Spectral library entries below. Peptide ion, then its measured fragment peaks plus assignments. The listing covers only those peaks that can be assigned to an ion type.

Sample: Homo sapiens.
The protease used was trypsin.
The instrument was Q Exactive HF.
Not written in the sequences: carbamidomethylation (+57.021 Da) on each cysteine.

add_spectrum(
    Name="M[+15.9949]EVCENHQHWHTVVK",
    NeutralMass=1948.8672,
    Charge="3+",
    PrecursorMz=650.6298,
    m_z=np.array([110.071, 147.112, 159.091, 201.124, 213.087, 239.115, 246.181, 249.090, 277.085, 312.157, 345.249, 376.152, 446.296, 583.358, 586.312, 629.298, 629.633, 643.333, 769.438, 803.319, 828.386, 1034.565, 1556.721, 1574.715, 1673.807, 1784.820, 1802.853]),
    abundance=np.array([90, 100, 16, 23, 29, 18, 77, 84, 76, 28, 13, 50, 40, 28, 32, 22, 29, 16, 29, 17, 15, 15, 26, 72, 69, 16, 15]),
    assignment=["immonium H", "y(1)", "immonium W", "internal TV", "b(2)-64", "internal HT", "y(2)", "a(2)", "b(2)", "b(3)-64", "y(3)", "b(3)", "y(4)", "y(5)", "y(9)^2+", "prec-64^3+", "prec-64^3+ M+1", "y(10)^2+", "y(6)", "b(12)^2+", "y(13)-18^2+", "y(8)", "y(12)-18", "y(12)", "y(13)", "y(14)-18", "y(14)"]
)
Match confidence: 99%